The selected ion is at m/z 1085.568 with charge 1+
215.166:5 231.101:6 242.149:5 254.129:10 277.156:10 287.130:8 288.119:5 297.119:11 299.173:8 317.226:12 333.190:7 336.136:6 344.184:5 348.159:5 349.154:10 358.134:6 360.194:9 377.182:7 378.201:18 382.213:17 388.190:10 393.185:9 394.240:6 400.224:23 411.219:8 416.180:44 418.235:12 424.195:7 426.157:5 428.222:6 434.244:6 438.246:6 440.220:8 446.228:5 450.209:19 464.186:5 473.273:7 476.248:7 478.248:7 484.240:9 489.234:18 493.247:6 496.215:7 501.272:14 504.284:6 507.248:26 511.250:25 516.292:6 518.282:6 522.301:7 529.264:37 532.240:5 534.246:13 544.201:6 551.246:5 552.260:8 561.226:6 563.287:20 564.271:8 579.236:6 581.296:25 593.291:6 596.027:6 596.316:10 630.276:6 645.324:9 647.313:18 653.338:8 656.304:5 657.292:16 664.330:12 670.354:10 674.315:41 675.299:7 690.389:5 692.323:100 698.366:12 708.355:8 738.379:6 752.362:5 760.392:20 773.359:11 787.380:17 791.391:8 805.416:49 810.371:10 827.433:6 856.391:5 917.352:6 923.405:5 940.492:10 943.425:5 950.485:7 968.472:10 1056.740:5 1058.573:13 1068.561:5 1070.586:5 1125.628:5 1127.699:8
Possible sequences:
#1 YITEGQIYV (confidence 0.99)
PTMs: none
Protein's organism: Homo sapiens
Residues the ladder does not order: Y1-I2
Annotation: b2 277.156, internal TEG 288.119, internal GQI 299.173, internal ITE 344.184, b3 378.201, y3 394.240, internal TEGQ 416.180, internal EGQI 428.222, b4-H2O 489.234, y4-H2O 504.284, b4 507.248, y4 522.301, b5 564.271, a6 664.330, b6-H2O 674.315, b6-NH3 675.299, b6 692.323, y6 708.355, b7-H2O 787.380, y7-H2O 791.391, b7 805.416, a8 940.492, b8-H2O 950.485, b8 968.472, precursor-NH3 1068.561

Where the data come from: The sample comes from Homo sapiens. Sample conditions: material: pancreatic islets; clinical group: non-diabetic donor; treatment: none (untreated); extract: HLA class I-bound peptides (W6/32 immunoprecipitation). These are peptides measured without any protease digest. Mass spectrometer: timsTOF SCP.